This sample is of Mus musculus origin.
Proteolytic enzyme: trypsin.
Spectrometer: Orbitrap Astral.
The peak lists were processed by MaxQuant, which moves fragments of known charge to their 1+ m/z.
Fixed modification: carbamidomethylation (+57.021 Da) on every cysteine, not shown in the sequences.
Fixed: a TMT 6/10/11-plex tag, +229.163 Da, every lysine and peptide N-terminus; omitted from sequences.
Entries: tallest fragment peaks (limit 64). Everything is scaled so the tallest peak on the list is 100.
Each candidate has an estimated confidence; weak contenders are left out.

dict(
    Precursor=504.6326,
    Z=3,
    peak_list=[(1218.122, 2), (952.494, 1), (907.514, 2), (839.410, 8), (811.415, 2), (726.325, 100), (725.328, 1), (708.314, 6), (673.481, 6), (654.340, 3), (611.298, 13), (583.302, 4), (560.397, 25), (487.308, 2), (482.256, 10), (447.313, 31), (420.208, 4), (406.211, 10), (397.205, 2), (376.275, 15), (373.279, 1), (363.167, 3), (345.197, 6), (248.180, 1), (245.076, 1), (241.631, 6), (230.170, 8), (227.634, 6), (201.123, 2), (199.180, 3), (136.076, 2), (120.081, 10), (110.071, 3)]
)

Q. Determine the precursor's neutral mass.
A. 1510.876 Da, calculated as (m/z − 1.00728) × 3.

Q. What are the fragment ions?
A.
110.071 imm(H)
230.170 cleaved tag
241.631 b2^2+
245.076 internal-EN[Deamidated]
345.197 b1
376.275 y1
420.208 b5^2+
447.313 y2
482.256 b2
560.397 y3
583.302 a3
611.298 b3
673.481 y4
708.314 b4-18
726.325 b4
811.415 a5
839.410 b5
952.494 b6

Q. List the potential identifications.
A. DHEN[Deamidated]IIIAK
P(correct): 99%

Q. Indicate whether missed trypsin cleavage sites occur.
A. No.

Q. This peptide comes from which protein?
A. Protein disulfide-isomerase (P4hb, P09103), residues 418 to 426.

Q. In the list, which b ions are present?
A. b1, b2, b3, b4, b5 and b6.